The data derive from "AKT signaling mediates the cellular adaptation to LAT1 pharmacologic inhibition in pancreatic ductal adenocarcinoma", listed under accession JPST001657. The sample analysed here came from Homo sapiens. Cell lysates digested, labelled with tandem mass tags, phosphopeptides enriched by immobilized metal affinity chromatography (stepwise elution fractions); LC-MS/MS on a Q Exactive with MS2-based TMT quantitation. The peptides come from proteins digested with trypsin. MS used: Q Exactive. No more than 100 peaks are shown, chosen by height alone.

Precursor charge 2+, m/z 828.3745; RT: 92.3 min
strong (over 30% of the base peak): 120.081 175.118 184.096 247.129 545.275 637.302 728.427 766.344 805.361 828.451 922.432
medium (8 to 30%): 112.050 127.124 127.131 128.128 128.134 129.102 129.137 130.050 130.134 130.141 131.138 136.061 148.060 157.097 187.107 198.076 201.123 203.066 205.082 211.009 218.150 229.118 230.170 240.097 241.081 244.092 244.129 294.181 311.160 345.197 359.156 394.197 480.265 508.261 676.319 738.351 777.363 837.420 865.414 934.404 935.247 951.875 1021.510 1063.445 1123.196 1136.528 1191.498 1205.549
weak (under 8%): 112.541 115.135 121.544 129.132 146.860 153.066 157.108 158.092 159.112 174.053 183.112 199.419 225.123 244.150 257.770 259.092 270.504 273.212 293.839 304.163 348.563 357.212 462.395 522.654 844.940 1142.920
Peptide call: (tmt)-DYEEVGVDSVEGE (secure, 99%)
Molecular formula: C67[13C]4H107N14[15N]O30; Observed mass: 1654.734 Da; Peptide ends: one end was not made by the enzyme; Order taken from the database: S9-E11
Assignments:
m/z 127.124: reporter ion
m/z 127.131: reporter ion
m/z 128.128: reporter ion
m/z 128.134: reporter ion
m/z 129.132: reporter ion
m/z 129.137: reporter ion
m/z 130.050: y1-H2O
m/z 130.134: reporter ion
m/z 130.141: reporter ion
m/z 131.138: reporter ion
m/z 148.060: y1
m/z 205.082: y2
m/z 230.170: whole tag
m/z 345.197: b1
m/z 359.156: int(GVDS)
m/z 480.265: a2
m/z 508.261: b2
m/z 637.302: b3
m/z 738.351: a4
m/z 766.344: b4
m/z 837.420: a5
m/z 865.414: b5
m/z 922.432: b6
m/z 1021.510: b7
m/z 1136.528: b8
m/z 1205.549: b9-H2O